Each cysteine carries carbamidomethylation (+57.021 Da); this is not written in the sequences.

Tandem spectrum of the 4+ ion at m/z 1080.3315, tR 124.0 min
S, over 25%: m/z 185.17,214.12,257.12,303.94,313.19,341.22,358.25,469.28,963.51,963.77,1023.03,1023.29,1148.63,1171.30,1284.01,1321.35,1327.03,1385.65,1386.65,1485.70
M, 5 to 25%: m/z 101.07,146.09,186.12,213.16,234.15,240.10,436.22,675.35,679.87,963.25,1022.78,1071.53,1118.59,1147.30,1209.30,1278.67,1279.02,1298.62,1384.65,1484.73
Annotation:
101.07 → Imm-Q
185.17 → a2
213.16 → b2
341.22 → b3
469.28 → b4
679.87 → y12++
1147.30 → y31+++
1284.01 → y35+++
ID: LVQQPQNASTFINRPALGILPPENFVDKLQESLMSVAPR (tentative)
Observed mass: 4317.297 Da
Probably mixed in: NVVSQFVSSMSASADVLAMSK, charge 2, m/z 1079.53; its peaks: b2 214.12, y2 234.15, b3 313.19, y4 436.22, b6 675.35, y14 1384.65

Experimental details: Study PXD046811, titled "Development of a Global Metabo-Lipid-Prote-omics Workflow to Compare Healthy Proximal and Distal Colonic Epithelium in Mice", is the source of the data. The sample analysed here came from Mus musculus. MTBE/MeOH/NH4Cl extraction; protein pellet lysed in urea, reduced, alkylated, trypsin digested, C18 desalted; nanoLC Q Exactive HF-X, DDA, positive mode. Recorded for this sample: genotype: wild type; health: healthy. Proteins were digested with trypsin. Spectra from Q Exactive HF-X, fragmentation method HCD.